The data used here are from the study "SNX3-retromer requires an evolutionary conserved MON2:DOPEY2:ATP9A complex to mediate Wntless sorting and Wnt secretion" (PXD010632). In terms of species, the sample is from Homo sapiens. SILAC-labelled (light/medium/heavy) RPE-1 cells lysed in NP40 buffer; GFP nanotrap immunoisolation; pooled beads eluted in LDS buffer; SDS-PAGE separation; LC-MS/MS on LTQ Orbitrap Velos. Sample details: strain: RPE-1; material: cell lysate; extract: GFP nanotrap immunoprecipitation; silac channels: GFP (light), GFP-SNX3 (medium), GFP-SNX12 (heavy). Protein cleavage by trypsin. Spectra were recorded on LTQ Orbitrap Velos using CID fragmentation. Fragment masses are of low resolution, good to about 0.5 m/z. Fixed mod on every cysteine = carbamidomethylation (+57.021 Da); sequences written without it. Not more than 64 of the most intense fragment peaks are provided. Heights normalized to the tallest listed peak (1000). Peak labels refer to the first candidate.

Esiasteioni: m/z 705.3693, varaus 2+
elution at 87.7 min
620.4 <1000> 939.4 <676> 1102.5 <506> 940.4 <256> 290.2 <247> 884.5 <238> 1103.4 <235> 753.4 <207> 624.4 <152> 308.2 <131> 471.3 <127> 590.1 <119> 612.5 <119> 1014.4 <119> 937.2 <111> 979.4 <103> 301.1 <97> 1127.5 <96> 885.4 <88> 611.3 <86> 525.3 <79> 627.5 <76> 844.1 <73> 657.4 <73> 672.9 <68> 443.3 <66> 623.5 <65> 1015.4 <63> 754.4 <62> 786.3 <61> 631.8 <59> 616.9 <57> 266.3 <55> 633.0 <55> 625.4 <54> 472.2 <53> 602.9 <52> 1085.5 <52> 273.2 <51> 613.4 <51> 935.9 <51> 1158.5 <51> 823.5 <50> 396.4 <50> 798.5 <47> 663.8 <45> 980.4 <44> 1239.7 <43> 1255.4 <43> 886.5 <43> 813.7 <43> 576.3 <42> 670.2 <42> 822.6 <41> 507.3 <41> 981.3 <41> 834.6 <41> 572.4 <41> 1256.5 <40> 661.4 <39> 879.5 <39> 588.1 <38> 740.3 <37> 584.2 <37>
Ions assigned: 290.2 b3-18; 308.2 b3; 396.4 y3; 471.3 b4; 472.2 b4+i; 507.3 y4-18; 525.3 y4; 611.3 y9-18^2; 620.4 y9^2; 624.4 y5; 625.4 y5+i; 657.4 b5; 753.4 y6; 754.4 y6+i; 786.3 b6; 939.4 y7; 940.4 y7+i; 1014.4 b8; 1015.4 b8+i; 1085.5 y8-17; 1102.5 y8; 1103.4 y8+i; 1127.5 b9; 1239.7 y9
Candidates:
1) GIHYWEVELQK[+8.0142] 0.99
PTMs: a heavy SILAC label on K11 | Calculated mass: 1408.7230 Da | Explained intensity: 64% | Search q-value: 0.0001 | Protein match: E3 ubiquitin/ISG15 ligase TRIM25 (TRIM25, Q14258) | Residues: 510-520 | Protein's organism: Homo sapiens | Residues the ladder does not order: G1-I2, Q10-K11